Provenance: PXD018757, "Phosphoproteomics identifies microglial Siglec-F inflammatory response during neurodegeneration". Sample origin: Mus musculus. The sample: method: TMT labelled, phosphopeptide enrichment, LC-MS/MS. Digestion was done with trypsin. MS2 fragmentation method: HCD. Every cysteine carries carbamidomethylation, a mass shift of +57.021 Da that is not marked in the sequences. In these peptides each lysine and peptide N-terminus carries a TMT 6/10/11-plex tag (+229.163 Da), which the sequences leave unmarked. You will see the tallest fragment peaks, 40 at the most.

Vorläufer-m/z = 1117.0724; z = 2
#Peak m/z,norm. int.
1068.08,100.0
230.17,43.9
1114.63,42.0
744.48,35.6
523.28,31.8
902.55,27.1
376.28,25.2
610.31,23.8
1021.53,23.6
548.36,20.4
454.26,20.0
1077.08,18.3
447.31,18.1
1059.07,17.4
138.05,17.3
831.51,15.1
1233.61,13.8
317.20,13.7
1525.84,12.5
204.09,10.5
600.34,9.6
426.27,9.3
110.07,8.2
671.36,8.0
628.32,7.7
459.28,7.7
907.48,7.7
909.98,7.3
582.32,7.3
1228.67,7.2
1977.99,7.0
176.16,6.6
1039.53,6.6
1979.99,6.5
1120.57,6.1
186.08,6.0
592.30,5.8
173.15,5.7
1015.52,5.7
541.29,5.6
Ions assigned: 376.28 [y1]; 447.31 [y2]; 548.36 [y3]; 744.48 [y5]; 831.51 [y6]; 902.55 [y7]; 1114.63 [y9]; 1228.67 [y10]; 1525.84 [y13]; 317.20 [b1]; 454.26 [b2]; 541.29 [b3]; 909.98 [y16-H3PO4(2+)]; 523.28 [b3-H2O]; 610.31 [b4-H3PO4]; 907.48 [b7-H3PO4]; 1021.53 [b8-H3PO4]; 1233.61 [b10-H3PO4]; 426.27 [a2]; 1068.08 [p-H3PO4(2+)]; 110.07 [H immonium]; 230.17 [whole tag]
Call: SHSS(+79.97)PSLNPDASPVTAK - likely; alternatively SHSSPS(+79.97)LNPDASPVTAK - unlikely
Observed mass: 2232.130 Da